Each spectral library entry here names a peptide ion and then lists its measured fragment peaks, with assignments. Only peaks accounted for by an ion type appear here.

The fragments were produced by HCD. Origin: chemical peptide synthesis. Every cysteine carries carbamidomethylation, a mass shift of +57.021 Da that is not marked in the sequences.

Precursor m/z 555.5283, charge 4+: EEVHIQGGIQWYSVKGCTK
110.071 : 20 imm. H
129.102 : 30 y1-H2O
130.087 : 8 y1-NH3
136.076 : 33 imm. Y
147.113 : 13 y1
159.092 : 23 imm. W
228.135 : 7 GGI internal
231.098 : 6 a2
237.135 : 8 VH internal
241.082 : 6 b2-H2O
242.150 : 6 IQ internal
248.160 : 7 y2
251.150 : 7 HI internal
287.150 : 9 QW-CO internal
315.145 : 6 QW internal
359.680 : 6 b6-H2O++
379.210 : 6 HIQ internal
388.189 : 18 b7-H2O++
390.208 : 16 y7++
465.212 : 29 y4
471.740 : 24 y8++
477.208 : 43 b4-H2O
564.778 : 37 y9++
590.292 : 34 b5-H2O
593.308 : 30 y5
619.804 : 52 y10-H2O++
620.298 : 100 y10-NH3++
628.808 : 29 y10++
654.340 : 7 y17+++
685.352 : 10 y11++
692.380 : 15 y6
718.354 : 19 b6-H2O
742.377 : 18 y13++
775.374 : 15 b7-H2O
779.409 : 43 y7
797.886 : 6 y14-NH3++
832.395 : 68 b8-H2O
942.471 : 35 y8
945.479 : 14 b9-H2O
1128.545 : 16 y9
Conf.: near certain

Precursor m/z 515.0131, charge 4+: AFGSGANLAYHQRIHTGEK
110.071 : 15 imm. H
120.081 : 86 imm. F
129.102 : 38 y1-H2O
136.075 : 12 imm. Y
147.113 : 17 y1
191.118 : 100 a2
219.112 : 25 b2
553.294 : 18 y9++
565.632 : 25 y15+++
571.279 : 11 y5
594.639 : 27 b17+++
613.648 : 84 y17+++
634.829 : 25 y10++
662.665 : 16 y18+++
670.349 : 55 y11++
726.886 : 28 y12++
783.906 : 34 y13++
847.939 : 34 y15++
Conf.: near certain

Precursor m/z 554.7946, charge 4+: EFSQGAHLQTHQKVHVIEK
110.071 : 34 imm. H
120.081 : 83 imm. F
129.102 : 42 y1-H2O
130.086 : 21 y1-NH3
147.113 : 34 y1
198.087 : 10 SQ-H2O internal
216.098 : 30 SQ internal
249.123 : 55 a2
258.144 : 25 y2-H2O
259.107 : 26 b2-H2O
266.124 : 17 HQ internal
276.157 : 23 y2
346.139 : 16 b3-H2O
389.239 : 19 y3
482.284 : 11 y8-NH3++
488.306 : 14 y4
532.969 : 35 y13+++
556.655 : 14 y14+++
559.333 : 13 y9++
575.656 : 100 y15+++
609.853 : 12 y10++
625.365 : 18 y5
647.354 : 87 y17+++
673.880 : 13 y11++
724.441 : 19 y6
730.422 : 30 y12++
790.441 : 10 y13-NH3++
798.947 : 21 y13++
852.531 : 16 y7
862.981 : 33 y15++
Conf.: near certain